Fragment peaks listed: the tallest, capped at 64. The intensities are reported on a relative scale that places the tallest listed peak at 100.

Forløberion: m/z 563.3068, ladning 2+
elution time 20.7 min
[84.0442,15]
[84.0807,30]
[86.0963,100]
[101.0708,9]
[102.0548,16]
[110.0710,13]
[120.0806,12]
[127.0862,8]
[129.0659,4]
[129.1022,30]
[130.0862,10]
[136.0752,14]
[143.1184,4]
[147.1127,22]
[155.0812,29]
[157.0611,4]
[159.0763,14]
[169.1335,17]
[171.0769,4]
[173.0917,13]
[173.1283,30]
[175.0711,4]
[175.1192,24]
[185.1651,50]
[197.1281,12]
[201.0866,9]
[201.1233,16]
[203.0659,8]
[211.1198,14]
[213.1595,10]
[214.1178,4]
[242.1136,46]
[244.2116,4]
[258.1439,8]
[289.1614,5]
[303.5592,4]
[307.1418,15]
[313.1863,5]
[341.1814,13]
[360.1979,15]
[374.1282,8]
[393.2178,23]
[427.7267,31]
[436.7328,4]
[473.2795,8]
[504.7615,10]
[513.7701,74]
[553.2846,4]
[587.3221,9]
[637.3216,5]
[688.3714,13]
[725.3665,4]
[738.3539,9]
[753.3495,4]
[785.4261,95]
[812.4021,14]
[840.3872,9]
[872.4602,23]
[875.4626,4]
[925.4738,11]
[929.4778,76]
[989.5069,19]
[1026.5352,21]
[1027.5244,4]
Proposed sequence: VPGSPTNLANR [0.99]
Error: +4.6 ppm
Backbone bonds with an ion: 10 of 10
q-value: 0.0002
From protein: Basement membrane-specific heparan sulfate proteoglycan core protein (HSPG2, P98160)
Protein positions: 3709-3719
Precursor neutral mass: 1124.599 Da
Order taken from the database: none
Matched peaks:
[84.0442,15] "unknown"
[84.0807,30] "unknown"
[86.0963,100] "immonium L/I"
[101.0708,9] "unknown"
[102.0548,16] "unknown"
[110.0710,13] "unknown"
[120.0806,12] "unknown"
[127.0862,8] "internal PG-28"
[129.0659,4] "unknown"
[129.1022,30] "unknown"
[130.0862,10] "unknown"
[136.0752,14] "unknown"
[143.1184,4] "unknown"
[147.1127,22] "unknown"
[155.0812,29] "internal PG"
[157.0611,4] "unknown"
[159.0763,14] "unknown"
[169.1335,17] "a2"
[171.0769,4] "unknown"
[173.0917,13] "unknown"
[173.1283,30] "unknown"
[175.0711,4] "unknown"
[175.1192,24] "y1"
[185.1651,50] "unknown"
[197.1281,12] "b2"
[201.0866,9] "unknown"
[201.1233,16] "unknown"
[203.0659,8] "unknown"
[211.1198,14] "unknown"
[213.1595,10] "unknown"
[214.1178,4] "unknown"
[242.1136,46] "internal PGS"
[244.2116,4] "unknown"
[258.1439,8] "unknown"
[289.1614,5] "y2"
[303.5592,4] "unknown"
[307.1418,15] "unknown"
[313.1863,5] "a4"
[341.1814,13] "b4"
[360.1979,15] "y3"
[374.1282,8] "unknown"
[393.2178,23] "y7(2+)"
[427.7267,31] "y8-18(2+)"
[436.7328,4] "y8(2+)"
[473.2795,8] "y4"
[504.7615,10] "y10-18(2+)"
[513.7701,74] "y10(2+)"
[553.2846,4] "unknown"
[587.3221,9] "y5"
[637.3216,5] "unknown"
[688.3714,13] "y6"
[725.3665,4] "unknown"
[738.3539,9] "unknown"
[753.3495,4] "unknown"
[785.4261,95] "y7"
[812.4021,14] "unknown"
[840.3872,9] "unknown"
[872.4602,23] "y8"
[875.4626,4] "unknown"
[925.4738,11] "unknown"
[929.4778,76] "y9"
[989.5069,19] "unknown"
[1026.5352,21] "y10"
[1027.5244,4] "unknown"

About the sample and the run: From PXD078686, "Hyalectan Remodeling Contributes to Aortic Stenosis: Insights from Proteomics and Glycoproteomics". The biological material was derived from Homo sapiens. Sample conditions: material: aortic valve leaflet; extract: 4 M guanidine hydrochloride extract (core matrisome), deglycosylated. The protease used was trypsin. Run on Q Exactive HF, fragmented with HCD.